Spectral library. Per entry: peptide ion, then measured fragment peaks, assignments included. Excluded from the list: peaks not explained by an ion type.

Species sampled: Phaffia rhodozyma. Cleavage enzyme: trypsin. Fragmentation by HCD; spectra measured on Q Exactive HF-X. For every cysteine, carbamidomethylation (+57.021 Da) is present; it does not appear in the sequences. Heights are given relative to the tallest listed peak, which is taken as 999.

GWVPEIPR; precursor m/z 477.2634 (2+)
169.133 (55) int. VP-CO
175.119 (118) y1
197.128 (57) int. VP
216.113 (240) a2
227.102 (85) int. PE
244.108 (914) b2
255.145 (59) y2-NH3
272.171 (82) y2
306.179 (392) y5(2+)
385.255 (139) y3
514.299 (80) y4
611.351 (999) y5
710.420 (107) y6
Confidence in the match: confident, 99%

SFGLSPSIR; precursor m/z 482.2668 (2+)
120.081 (999) immonium F
158.092 (32) y1-NH3
175.119 (129) y1
207.113 (102) a2
235.108 (21) b2
292.129 (22) b3
318.181 (86) int. FGL
472.288 (22) y4
559.320 (40) y5
571.284 (30) b6-H2O
729.425 (92) y7
Confidence in the match: confident, 99%

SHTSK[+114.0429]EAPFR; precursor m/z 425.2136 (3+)
110.072 (156) immonium H
175.119 (539) y1
210.124 (181) y3(2+)
225.098 (493) b2
322.187 (98) y2
326.146 (112) b3
419.240 (999) y3
490.277 (309) y4
619.320 (181) y5
Confidence in the match: confident, 99%

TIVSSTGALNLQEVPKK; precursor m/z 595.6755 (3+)
129.102 (61) y1-H2O
187.144 (999) a2
197.128 (64) b2-H2O
215.139 (403) b2
372.260 (308) y3
471.328 (55) y4
600.372 (49) y5
649.377 (62) y12(2+)
692.890 (51) y13(2+)
728.431 (49) y6
736.409 (55) y14(2+)
736.912 (57) y14(2+) M+1
785.942 (59) y15(2+)
841.512 (66) y7
955.558 (114) y8
1068.638 (90) y9
1196.696 (66) y11
Confidence in the match: confident, 99%

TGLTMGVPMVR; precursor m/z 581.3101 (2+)
129.102 (168) int. GV-CO
131.081 (87) a2
157.097 (91) int. GV
159.076 (261) b2
175.119 (268) y1
187.144 (295) int. LT-CO
215.139 (154) int. LT
254.150 (98) b3-H2O
272.159 (256) b3
355.197 (214) b4-H2O
373.207 (128) b4
485.254 (141) y4-NH3
502.280 (729) y4
601.349 (110) y5
658.370 (999) y6
789.411 (629) y7
890.458 (771) y8
Confidence in the match: confident, 99%

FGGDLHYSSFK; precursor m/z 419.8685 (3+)
110.071 (118) immonium H
120.081 (999) immonium F
129.102 (154) y1-H2O
130.086 (101) y1-NH3
136.076 (46) immonium Y
147.113 (106) y1
177.102 (41) a2
205.097 (35) b2
230.077 (81) int. GGD
251.150 (33) int. LH
294.181 (46) y2
301.129 (32) int. HY
384.686 (64) y6(2+)
441.228 (39) y7(2+)
468.245 (57) y4
527.253 (24) y9(2+)
555.764 (110) y10(2+)
631.307 (133) y5
768.367 (70) y6
Confidence in the match: confident, 99%